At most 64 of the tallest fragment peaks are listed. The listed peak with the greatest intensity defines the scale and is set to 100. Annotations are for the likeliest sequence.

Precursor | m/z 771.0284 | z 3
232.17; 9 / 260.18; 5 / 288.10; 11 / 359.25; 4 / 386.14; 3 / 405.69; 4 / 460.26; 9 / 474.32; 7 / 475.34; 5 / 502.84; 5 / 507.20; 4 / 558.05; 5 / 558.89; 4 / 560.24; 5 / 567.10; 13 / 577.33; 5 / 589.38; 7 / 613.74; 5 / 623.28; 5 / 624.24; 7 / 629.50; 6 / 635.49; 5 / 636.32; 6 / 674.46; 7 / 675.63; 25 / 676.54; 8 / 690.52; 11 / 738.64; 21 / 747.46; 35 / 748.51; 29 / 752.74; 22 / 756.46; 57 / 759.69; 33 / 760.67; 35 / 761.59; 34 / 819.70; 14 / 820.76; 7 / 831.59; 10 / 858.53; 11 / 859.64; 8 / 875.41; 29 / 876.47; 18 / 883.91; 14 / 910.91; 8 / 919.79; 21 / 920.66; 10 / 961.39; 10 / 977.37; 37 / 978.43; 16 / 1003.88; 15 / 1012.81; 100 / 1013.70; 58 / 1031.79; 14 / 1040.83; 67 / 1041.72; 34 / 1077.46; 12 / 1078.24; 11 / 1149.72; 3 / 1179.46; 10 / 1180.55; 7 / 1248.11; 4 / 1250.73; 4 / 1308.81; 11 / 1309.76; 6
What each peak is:
y2	232.17
a2	260.18
b2	288.10
b3	359.25
y4	460.26
b4	474.32
y10^2	567.10
y5	589.38
b6	674.46
y18^3	675.63
y6	690.52
y7	747.46
y14^2	819.70
y8-NH3	858.53
y8	875.41
y8 M+1	876.47
y15^2	883.91
y16^2	919.79
y17^2	977.37
y18^2	1012.81
b18-H2O^2	1031.79
b18^2	1040.83
y19^2	1077.46
b10	1179.46
b10 M+1	1180.55
b11	1308.81
b11 M+1	1309.76
Match: (cam)-TEADAEKTFEEKQGTEIDGR, probability 0.70; alternatively TE(cam)ADAEKTFEEKQGTEIDGR, probability 0.20; alternatively another sequence or form, probability 0.10
Same sequence; the site is what is uncertain.
Neutral mass: 2310.063 Da

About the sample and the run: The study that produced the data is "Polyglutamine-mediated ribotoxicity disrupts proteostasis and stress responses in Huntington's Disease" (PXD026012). Species listed for the study: Homo sapiens and Mus musculus. Sample details: method: CID, ion trap MS/MS peak list (MaxQuant). Digest: trypsin. Fragment masses are of low resolution, good to about 0.5 m/z.